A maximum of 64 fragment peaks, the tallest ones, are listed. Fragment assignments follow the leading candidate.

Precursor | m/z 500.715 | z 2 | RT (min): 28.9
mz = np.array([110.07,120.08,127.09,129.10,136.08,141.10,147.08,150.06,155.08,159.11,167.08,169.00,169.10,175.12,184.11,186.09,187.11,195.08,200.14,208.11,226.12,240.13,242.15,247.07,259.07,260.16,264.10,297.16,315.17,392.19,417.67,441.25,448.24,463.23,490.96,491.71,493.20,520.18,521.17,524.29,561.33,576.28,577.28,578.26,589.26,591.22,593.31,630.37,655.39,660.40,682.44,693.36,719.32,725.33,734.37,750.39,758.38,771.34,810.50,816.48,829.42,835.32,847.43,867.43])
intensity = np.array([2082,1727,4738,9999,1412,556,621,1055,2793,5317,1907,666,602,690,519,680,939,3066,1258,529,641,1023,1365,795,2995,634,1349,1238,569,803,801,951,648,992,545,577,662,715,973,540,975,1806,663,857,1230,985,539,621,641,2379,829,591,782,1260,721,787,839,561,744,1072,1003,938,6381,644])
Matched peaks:
* 150.06 = y1 +M
* 264.10 = y2 +N
* 392.19 = y3 +K
* 463.23 = y4 +A
* 578.26 = y5 +D
* 725.33 = y6 +F
* 247.07 = y2-NH3
* 259.07 = b2-NH3
* 520.18 = b4-H2O
* 521.17 = b4-NH3
* 591.22 = b5-H2O
* 719.32 = b6-H2O
* 417.67 = b7-NH3^2
* 491.71 = p-H2O^2
* 120.08 = immonium F
Proposed peptide: QM[Oxidation]FDAKNM (confidence 99%)
Molecular formula: C41H65N11O14S2
Explained intensity: 19%
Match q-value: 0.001
Measured neutral mass: 999.415 Da
Order not fixed by the main ion series: Q1-M2
Probably mixed in: ANGVVLATEK, 2+, precursor 501.29. Ions: b2 186.09, b5 441.25, y4 448.24, y5 561.33, y6 660.40, y8 816.48

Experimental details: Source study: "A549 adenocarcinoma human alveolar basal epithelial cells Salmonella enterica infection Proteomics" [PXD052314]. Organisms in this study: Escherichia coli and Homo sapiens. Sample details: strain: A549; material: cells. The peptides under study were measured in the absence of a protease digestion step. Recorded with HCD fragmentation (instrument: Orbitrap Exploris 480).